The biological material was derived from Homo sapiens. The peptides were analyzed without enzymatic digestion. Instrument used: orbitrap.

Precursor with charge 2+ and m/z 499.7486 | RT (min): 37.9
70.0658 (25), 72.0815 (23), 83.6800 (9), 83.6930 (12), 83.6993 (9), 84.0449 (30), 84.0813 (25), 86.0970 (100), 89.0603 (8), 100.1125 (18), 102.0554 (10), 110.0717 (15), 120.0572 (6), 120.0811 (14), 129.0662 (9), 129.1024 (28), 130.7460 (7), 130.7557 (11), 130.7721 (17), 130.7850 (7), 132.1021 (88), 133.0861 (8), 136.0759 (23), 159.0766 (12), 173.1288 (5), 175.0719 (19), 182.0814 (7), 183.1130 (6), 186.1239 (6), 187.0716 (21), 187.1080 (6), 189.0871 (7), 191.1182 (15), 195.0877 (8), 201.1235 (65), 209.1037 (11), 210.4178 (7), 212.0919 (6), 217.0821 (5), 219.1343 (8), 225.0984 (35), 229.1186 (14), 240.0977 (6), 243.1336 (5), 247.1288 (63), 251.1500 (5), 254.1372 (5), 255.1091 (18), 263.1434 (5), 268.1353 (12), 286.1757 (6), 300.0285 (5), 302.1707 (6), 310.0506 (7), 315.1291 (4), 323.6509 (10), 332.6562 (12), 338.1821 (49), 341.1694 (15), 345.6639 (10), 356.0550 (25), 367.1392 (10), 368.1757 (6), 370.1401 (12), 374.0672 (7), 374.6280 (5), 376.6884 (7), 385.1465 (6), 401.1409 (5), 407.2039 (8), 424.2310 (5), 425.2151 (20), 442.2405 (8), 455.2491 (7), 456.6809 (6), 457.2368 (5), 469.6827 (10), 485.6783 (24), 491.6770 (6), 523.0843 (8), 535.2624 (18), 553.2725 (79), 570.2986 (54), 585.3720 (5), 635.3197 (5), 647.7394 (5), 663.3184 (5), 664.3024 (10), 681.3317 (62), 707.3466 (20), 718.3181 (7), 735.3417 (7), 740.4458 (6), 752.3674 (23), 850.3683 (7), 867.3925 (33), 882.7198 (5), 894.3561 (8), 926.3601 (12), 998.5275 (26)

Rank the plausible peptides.
SHLSQQADL
Reliability: very high

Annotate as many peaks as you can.
imm. Q-NH3 at 84.0449; imm. L/I at 86.0970; imm. H at 110.0717; y1 at 132.1021; internal AD-CO at 159.0766; internal LS-CO at 173.1288; internal LS-H2O at 183.1130; internal AD at 187.0716; internal LS at 201.1235; b2 at 225.0984; y2-H2O at 229.1186; y2 at 247.1288; internal HL at 251.1500; b5-H2O 2+ at 268.1353; internal QAD at 315.1291; b6-NH3 2+ at 332.6562; b3 at 338.1821; b6 2+ at 341.1694; b7-NH3 2+ at 368.1757; b7 2+ at 376.6884; b4-H2O at 407.2039; b4 at 425.2151; internal LSQQ at 457.2368; b5-H2O at 535.2624; b5 at 553.2725; b6-H2O at 663.3184; b6-NH3 at 664.3024; b6 at 681.3317; b7-NH3 at 735.3417; b7 at 752.3674; b8-NH3 at 850.3683; b8 at 867.3925

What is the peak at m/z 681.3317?
It is b6 at m/z 681.3317: the first 6 residues (SHLSQQ), charge 1+.

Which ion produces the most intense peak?
m/z 86.0970 represents imm. L/I, namely the immonium ion of leucine or isoleucine.

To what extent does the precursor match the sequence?
Expected m/z 499.7487; deviation -0.2 ppm.